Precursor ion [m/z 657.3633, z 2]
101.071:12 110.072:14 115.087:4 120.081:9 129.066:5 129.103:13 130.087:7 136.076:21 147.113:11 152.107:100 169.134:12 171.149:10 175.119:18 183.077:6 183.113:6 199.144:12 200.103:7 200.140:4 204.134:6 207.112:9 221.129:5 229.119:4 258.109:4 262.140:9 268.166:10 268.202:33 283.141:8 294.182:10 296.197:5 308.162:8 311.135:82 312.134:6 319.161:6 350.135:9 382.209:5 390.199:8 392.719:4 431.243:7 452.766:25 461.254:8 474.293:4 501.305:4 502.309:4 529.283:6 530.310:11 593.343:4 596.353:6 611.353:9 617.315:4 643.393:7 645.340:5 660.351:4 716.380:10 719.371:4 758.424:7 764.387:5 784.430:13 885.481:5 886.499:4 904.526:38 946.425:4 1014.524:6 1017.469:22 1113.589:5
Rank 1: (pyro)-QAQVPK(cr)HVIDK
How sure: secure
Mods: cyclisation to pyroglutamate on the N-terminus and crotonylation on K6
Calculated monoisotopic mass: 1312.7139 Da
Mass error: -1.4 ppm
Bonds covered: 7 of 10
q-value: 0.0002
Protein: Probable transcriptional regulatory protein YeeN (yeeN, Q8X8V5)
Location: 56-66
Measured neutral mass: 1312.712 Da
Interpreted peaks: {"101.07": "immonium Q", "110.07": "immonium H", "129.10": "y1-H2O", "130.09": "y1-NH3", "147.11": "y1", "183.08": "b2", "262.14": "y2", "283.14": "a3", "311.14": "b3", "431.24": "int. PK(cr)H", "452.77": "y7²⁺", "461.25": "b8-H2O²⁺", "474.29": "y4", "530.31": "int. VPK(cr)H", "593.34": "y5-H2O", "611.35": "y5", "643.39": "int. PK(cr)HVI", "758.42": "int. PK(cr)HVID", "904.53": "y7"}

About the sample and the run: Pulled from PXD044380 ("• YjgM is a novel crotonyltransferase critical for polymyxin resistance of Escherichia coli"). The analysed material came from Escherichia coli. Experimental condition: material: whole-cell protein; genotype: wild type; extract: crotonyl-lysine peptide enrichment. The digest was prepared with trypsin. The measurements used Q Exactive as the mass spectrometer and HCD for fragmentation.